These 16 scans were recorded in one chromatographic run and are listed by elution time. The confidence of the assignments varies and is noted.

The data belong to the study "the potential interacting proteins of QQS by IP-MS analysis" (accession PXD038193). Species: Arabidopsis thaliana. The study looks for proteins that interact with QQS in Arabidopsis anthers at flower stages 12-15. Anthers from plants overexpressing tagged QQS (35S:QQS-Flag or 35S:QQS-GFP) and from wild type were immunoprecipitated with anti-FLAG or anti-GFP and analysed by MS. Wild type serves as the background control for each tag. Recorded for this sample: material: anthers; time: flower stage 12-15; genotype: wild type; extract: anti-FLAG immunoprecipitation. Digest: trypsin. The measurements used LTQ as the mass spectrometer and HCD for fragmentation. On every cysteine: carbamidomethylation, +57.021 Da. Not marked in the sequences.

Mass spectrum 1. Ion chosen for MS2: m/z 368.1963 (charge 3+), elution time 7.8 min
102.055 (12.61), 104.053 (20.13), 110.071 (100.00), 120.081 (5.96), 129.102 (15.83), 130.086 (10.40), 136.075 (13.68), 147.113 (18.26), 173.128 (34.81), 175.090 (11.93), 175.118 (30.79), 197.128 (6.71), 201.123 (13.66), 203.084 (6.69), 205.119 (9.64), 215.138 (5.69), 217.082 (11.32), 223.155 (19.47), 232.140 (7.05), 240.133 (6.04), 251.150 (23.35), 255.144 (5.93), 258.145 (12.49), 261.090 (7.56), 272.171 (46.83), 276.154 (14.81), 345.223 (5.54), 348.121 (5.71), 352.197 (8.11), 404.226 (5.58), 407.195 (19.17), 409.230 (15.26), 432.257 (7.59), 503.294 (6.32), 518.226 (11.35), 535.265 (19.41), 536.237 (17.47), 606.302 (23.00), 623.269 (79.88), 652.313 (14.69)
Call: HLTVNEHPR
Probability: 99%
Formula: C47H75N17O14; Matched intensity: 40%; Stretches of unproven order: H1-L2, N5-E6
Peak labels: 110.071 -> immonium H, 272.171 -> y(2), 175.118 -> y(1), 251.150 -> b(2), 223.155 -> a(2), 409.230 -> y(3), 652.313 -> y(5), 102.055 -> immonium E, 205.119 -> y(3)²⁺, 352.197 -> b(3), 255.144 -> y(2)-NH3

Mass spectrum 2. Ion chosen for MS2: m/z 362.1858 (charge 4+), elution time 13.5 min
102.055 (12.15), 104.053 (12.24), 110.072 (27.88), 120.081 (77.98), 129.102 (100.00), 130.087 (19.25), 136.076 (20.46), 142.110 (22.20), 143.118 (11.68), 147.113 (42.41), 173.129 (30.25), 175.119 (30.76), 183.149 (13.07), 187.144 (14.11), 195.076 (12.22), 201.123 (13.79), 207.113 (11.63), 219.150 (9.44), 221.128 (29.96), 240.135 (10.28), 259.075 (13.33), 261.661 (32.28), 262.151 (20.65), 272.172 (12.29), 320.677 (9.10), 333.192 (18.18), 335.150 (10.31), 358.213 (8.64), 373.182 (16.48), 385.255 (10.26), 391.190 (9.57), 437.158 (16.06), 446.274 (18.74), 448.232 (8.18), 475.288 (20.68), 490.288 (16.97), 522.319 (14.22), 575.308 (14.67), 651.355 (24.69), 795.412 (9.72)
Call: VMEYKPHDASLR
Probability: 65%
Peak labels: 175.119 -> y(1), 110.072 -> immonium H, 136.076 -> immonium Y, 446.274 -> y(4), 104.053 -> immonium M, 102.055 -> immonium E, 795.412 -> y(7), 358.213 -> y(3)-NH3

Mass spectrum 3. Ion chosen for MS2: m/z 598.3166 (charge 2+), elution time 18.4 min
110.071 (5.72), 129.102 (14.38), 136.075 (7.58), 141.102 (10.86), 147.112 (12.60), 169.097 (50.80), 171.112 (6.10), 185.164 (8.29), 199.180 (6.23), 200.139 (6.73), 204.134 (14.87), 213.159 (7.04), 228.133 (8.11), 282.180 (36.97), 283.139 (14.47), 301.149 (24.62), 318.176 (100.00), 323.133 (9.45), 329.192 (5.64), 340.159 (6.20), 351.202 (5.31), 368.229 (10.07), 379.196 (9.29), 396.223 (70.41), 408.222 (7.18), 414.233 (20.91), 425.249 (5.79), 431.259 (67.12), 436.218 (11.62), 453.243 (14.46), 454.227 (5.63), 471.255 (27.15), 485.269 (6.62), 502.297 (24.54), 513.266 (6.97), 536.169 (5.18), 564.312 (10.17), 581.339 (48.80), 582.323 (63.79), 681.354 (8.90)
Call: IGTSGVGQTFTK
Probability: 30%
Peak labels: 129.102 -> y(1)-H2O, 147.112 -> y(1), 681.354 -> y(6), 513.266 -> y(10)²⁺, 171.112 -> b(2), 454.227 -> y(9)-NH3²⁺

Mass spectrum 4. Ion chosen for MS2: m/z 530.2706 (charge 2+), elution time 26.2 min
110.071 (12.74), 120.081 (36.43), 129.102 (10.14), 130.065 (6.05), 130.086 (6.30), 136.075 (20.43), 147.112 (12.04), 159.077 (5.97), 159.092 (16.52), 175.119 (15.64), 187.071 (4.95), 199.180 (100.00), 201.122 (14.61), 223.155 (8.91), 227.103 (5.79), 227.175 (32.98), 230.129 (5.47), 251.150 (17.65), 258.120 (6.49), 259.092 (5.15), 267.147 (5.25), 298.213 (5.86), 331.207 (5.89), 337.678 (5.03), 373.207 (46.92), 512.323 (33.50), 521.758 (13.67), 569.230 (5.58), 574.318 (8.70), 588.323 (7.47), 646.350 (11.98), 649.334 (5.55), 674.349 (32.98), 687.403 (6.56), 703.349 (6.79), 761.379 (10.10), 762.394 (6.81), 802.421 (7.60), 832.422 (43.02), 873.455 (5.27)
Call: WAVDHYIR
Probability: 90%
Formula: C50H70N14O12; Matched intensity: 19%; Stretches of unproven order: H5-I7
Peak labels: 136.075 -> immonium Y, 159.092 -> immonium W, 175.119 -> y(1), 521.758 -> precursor-NH3²⁺, 110.071 -> immonium H, 802.421 -> y(6), 588.323 -> y(4), 703.349 -> y(5), 258.120 -> b(2), 230.129 -> a(2), 873.455 -> y(7)

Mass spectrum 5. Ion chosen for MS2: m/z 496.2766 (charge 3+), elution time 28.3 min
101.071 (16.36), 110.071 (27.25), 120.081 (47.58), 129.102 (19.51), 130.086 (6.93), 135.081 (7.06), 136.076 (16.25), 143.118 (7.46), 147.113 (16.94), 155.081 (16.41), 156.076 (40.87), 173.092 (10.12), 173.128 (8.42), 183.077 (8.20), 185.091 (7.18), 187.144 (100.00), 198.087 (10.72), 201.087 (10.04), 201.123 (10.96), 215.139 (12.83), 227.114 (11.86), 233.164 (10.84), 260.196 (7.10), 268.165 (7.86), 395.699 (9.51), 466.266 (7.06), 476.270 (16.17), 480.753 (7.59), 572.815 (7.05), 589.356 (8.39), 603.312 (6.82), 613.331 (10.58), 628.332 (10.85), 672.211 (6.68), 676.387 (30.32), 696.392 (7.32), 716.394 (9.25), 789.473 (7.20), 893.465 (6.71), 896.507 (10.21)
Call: TIQAIGLHANIQAH
Probability: 85%
Formula: C65H107N21O19; Matched intensity: 41%; Stretches of unproven order: T1-I2, A4-I5, G6-L7, H8-Q12
Peak labels: 187.144 -> a(2), 156.076 -> y(1), 110.071 -> immonium H, 101.071 -> immonium Q, 215.139 -> b(2), 227.114 -> y(2), 628.332 -> y(12)-NH3²⁺, 395.699 -> y(7)²⁺, 480.753 -> y(9)²⁺, 572.815 -> y(11)²⁺

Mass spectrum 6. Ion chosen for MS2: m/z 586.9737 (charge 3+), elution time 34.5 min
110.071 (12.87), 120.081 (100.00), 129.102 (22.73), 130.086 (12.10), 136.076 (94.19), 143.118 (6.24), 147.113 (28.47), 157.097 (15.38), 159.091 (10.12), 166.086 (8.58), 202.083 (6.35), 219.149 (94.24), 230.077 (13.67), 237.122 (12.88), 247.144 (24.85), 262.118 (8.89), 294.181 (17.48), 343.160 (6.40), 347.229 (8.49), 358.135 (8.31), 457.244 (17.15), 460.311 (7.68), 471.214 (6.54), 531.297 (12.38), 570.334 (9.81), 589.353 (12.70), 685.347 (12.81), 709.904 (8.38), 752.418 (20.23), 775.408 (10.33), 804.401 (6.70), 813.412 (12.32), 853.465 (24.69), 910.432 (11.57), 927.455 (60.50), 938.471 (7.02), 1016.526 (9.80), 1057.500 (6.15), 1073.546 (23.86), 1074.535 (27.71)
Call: SGFEHVNVGSGVEVTIK
Probability: 60%
Peak labels: 120.081 -> immonium F, 147.113 -> y(1), 129.102 -> y(1)-H2O, 110.071 -> immonium H, 589.353 -> y(5), 130.086 -> y(1)-NH3, 460.311 -> y(4), 202.083 -> internal-GSG

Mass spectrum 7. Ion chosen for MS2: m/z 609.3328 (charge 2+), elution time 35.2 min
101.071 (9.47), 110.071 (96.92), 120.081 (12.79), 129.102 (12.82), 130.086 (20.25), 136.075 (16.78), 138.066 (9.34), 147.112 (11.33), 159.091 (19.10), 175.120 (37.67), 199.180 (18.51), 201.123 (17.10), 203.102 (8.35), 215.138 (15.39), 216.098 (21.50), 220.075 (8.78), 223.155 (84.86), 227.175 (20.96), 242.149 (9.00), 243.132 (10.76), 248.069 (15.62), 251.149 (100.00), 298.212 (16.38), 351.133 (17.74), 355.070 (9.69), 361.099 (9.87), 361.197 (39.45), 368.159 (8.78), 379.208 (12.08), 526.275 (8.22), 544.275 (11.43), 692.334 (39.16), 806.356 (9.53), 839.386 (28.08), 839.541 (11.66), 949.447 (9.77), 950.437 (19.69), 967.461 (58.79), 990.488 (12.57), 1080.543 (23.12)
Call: ILALLDDSGSGR as its M+1 isotope
Probability: 40%
Peak labels: 175.120 -> y(1), 227.175 -> b(2), 199.180 -> a(2), 298.212 -> b(3), 990.488 -> y(10), 806.356 -> y(8)

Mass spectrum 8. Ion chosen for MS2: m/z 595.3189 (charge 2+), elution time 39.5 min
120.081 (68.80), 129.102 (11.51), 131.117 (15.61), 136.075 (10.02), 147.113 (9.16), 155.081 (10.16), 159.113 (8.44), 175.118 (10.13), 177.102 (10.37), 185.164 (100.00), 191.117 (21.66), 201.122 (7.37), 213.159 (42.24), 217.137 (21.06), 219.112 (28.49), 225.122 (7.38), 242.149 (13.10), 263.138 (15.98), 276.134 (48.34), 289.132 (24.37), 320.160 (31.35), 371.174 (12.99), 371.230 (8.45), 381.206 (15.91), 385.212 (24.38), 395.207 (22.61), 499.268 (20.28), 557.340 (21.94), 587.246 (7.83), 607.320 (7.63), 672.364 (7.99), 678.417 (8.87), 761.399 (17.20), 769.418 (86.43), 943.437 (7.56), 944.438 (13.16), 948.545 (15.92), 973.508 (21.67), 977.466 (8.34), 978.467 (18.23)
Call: VITDPLCKPF
Probability: 35%
Peak labels: 185.164 -> a(2), 120.081 -> immonium F, 213.159 -> b(2), 499.268 -> internal-PLCK, 761.399 -> y(6), 263.138 -> y(2), 381.206 -> y(6)²⁺, 371.174 -> internal-PLC, 977.466 -> y(8)

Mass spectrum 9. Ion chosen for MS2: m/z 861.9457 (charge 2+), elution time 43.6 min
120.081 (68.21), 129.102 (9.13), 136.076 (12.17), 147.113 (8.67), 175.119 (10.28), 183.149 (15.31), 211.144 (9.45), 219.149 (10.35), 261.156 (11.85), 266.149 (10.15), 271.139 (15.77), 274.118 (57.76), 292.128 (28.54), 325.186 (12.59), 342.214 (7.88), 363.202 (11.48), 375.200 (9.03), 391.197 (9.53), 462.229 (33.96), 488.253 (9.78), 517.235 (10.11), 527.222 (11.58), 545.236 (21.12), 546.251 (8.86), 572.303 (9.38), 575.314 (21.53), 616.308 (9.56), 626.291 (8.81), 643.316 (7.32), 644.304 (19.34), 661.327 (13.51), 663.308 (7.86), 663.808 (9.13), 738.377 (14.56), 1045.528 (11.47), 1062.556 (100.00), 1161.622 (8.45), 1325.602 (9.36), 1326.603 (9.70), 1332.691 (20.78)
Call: GSFVGNVPNLYLSNNK
Probability: 99%
Formula: C77H119N21O24; Matched intensity: 77%; Stretches of unproven order: G1-F3, G5-N6, P8-L10
Peak labels: 1062.556 -> y(9), 120.081 -> immonium F, 274.118 -> b(3)-H2O, 462.229 -> y(4), 292.128 -> b(3), 575.314 -> y(5), 545.236 -> b(6)-NH3, 1332.691 -> y(12), 644.304 -> b(7)-NH3, 271.139 -> internal-VGN, 738.377 -> y(6), 661.327 -> b(7), 325.186 -> internal-PNL, 136.076 -> immonium Y, 261.156 -> y(2), 363.202 -> a(4), 1045.528 -> y(9)-NH3, 488.253 -> internal-PNLY, 391.197 -> b(4), 129.102 -> y(1)-H2O, 375.200 -> y(3), 147.113 -> y(1), 1161.622 -> y(10), 643.316 -> b(7)-H2O

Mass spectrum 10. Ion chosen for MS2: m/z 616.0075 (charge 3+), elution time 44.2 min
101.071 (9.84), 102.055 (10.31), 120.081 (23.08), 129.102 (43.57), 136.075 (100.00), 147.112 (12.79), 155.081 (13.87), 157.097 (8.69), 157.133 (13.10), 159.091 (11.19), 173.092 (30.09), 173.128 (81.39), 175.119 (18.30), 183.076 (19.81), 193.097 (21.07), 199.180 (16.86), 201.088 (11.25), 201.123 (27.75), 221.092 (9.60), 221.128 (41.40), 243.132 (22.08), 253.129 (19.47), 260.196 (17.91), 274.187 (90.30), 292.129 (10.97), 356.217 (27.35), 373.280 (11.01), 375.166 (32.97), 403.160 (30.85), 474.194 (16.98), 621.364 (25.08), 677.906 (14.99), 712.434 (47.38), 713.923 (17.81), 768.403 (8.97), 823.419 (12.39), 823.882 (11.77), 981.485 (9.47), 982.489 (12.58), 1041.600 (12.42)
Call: EAGYAISLSNKPLLDVR
Probability: 90%
Formula: C82H136N22O26; Matched intensity: 59%; Stretches of unproven order: E1-A2, G3-A5, S7-L8, S9-K11, P12-D15
Peak labels: 136.075 -> immonium Y, 274.187 -> y(2), 173.128 -> internal-IS-CO, 712.434 -> y(6), 403.160 -> b(4)-H2O, 173.092 -> a(2), 201.123 -> internal-IS, 621.364 -> y(11)²⁺, 193.097 -> internal-GY-CO, 183.076 -> b(2)-H2O, 175.119 -> y(1), 474.194 -> b(5)-H2O, 677.906 -> y(12)²⁺, 1041.600 -> y(9), 201.088 -> b(2), 292.129 -> internal-AGY, 102.055 -> a(1), 221.092 -> internal-GY

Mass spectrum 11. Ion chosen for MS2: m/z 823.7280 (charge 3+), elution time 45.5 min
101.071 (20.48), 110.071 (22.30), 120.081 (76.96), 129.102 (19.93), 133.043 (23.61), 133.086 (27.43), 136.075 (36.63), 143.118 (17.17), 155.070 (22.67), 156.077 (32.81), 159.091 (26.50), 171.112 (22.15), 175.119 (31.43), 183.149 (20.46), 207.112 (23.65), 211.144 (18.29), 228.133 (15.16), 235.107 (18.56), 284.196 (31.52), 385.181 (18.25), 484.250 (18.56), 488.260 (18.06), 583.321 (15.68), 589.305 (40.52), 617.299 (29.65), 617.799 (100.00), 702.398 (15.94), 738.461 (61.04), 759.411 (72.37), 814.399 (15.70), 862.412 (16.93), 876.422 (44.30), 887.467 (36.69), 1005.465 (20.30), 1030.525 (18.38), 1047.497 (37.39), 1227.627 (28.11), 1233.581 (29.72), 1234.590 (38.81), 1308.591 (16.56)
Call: FSSEDRPLFDNLCQGLTNAQR as its M+1 isotope
Probability: 90%
Formula: C104H162N32O36S; Matched intensity: 39%; Stretches of unproven order: F1-S2, S3-N11, N18-Q20
Peak labels: 120.081 -> immonium F, 759.411 -> y(7), 589.305 -> y(5), 1234.590 -> precursor²⁺, 1047.497 -> y(9), 887.467 -> y(8), 175.119 -> y(1), 207.112 -> a(2), 133.043 -> immonium C(cam), 101.071 -> immonium Q, 235.107 -> b(2), 488.260 -> y(4), 1308.591 -> b(11), 702.398 -> y(6)

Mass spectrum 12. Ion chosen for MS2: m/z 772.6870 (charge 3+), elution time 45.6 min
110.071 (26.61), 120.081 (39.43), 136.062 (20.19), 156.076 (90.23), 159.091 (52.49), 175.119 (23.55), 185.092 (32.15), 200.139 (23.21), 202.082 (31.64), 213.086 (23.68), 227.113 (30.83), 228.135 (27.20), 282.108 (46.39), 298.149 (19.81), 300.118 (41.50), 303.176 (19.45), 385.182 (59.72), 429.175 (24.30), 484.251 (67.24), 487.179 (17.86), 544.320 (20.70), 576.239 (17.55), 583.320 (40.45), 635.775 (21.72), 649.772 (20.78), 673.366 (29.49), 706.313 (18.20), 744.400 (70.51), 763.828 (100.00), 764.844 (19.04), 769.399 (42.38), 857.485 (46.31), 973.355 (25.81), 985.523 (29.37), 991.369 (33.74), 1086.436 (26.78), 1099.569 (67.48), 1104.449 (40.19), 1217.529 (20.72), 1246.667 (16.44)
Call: unidentified

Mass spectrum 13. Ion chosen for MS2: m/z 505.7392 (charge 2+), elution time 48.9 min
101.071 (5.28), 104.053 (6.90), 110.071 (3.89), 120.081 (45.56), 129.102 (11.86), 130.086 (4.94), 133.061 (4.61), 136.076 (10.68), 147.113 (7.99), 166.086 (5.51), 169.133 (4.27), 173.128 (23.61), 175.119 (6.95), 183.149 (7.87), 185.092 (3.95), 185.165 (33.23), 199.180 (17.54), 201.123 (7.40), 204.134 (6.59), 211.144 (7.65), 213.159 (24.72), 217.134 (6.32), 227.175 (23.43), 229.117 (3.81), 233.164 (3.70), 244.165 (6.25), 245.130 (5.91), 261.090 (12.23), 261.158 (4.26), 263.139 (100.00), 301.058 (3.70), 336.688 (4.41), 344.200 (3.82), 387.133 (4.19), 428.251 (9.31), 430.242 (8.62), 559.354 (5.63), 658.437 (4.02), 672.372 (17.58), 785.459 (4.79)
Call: VLMEMGSPF
Probability: 95%
Formula: C45H71N9O13S2; Matched intensity: 50%; From protein: Glutamate--glyoxylate aminotransferase 1 (GGAT1, Q9LR30); Protein's organism: Arabidopsis thaliana; Stretches of unproven order: V1-L2, E4-S7
Peak labels: 263.139 -> y(2), 120.081 -> immonium F, 185.165 -> a(2), 213.159 -> b(2), 261.090 -> internal-ME, 104.053 -> immonium M, 245.130 -> y(2)-H2O, 166.086 -> y(1), 185.092 -> internal-SP, 344.200 -> b(3)

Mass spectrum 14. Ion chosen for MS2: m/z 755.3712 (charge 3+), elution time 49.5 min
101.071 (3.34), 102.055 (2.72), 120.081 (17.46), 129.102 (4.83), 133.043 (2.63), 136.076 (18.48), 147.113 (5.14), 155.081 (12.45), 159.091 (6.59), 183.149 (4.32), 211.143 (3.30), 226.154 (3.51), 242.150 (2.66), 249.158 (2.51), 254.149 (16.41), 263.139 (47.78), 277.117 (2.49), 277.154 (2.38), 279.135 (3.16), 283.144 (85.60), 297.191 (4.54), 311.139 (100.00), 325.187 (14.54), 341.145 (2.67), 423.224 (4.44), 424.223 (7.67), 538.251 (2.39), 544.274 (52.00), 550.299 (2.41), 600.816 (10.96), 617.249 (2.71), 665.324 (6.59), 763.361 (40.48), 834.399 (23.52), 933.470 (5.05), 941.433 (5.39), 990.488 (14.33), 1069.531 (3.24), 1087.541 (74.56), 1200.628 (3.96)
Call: unassigned

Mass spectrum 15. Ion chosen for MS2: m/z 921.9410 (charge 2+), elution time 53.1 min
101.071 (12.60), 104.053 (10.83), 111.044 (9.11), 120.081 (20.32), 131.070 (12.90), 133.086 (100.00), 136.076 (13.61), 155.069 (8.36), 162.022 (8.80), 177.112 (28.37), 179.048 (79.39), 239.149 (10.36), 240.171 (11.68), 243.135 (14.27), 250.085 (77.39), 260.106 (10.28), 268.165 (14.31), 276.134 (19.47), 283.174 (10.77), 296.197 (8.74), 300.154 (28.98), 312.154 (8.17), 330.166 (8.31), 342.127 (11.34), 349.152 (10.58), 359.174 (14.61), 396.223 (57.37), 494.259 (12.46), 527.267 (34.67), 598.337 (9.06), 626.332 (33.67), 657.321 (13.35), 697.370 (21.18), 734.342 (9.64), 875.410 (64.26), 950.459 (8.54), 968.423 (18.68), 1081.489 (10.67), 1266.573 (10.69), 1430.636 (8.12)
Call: LESYFQSIPGIQMVAC
Probability: 90%
Formula: C82H127N19O25S2; Matched intensity: 55%; Stretches of unproven order: L1-E2, Y4-I8, P9-M13
Peak labels: 179.048 -> y(1), 250.085 -> y(2), 875.410 -> y(8), 396.223 -> internal-PGIQ, 527.267 -> internal-PGIQM, 626.332 -> internal-PGIQMV, 120.081 -> immonium F, 359.174 -> internal-QMV, 268.165 -> internal-IPG, 243.135 -> b(2), 136.076 -> immonium Y, 101.071 -> immonium Q, 104.053 -> immonium M, 349.152 -> y(3), 950.459 -> b(8)-H2O, 330.166 -> b(3), 312.154 -> b(3)-H2O

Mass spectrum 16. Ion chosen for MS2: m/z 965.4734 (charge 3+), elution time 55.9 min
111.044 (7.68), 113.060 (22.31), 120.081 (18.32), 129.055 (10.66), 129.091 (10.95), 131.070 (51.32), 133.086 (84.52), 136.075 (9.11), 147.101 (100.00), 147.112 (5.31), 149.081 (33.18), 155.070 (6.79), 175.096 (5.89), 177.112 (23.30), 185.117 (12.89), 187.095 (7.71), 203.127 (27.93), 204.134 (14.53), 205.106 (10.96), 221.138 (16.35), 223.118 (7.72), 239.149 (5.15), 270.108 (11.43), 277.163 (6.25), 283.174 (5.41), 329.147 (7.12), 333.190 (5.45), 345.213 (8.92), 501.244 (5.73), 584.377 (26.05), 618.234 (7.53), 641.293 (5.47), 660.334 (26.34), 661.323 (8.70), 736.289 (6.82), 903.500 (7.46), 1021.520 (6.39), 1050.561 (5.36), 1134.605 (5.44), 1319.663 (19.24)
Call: CGGAVDDDM(+15.99)ANIIVAQLLYLDAVDPTK as its M+1 isotope
Probability: 60%
Peak labels: 136.075 -> immonium Y, 345.213 -> y(3), 1021.520 -> y(9), 1134.605 -> y(10), 147.112 -> y(1)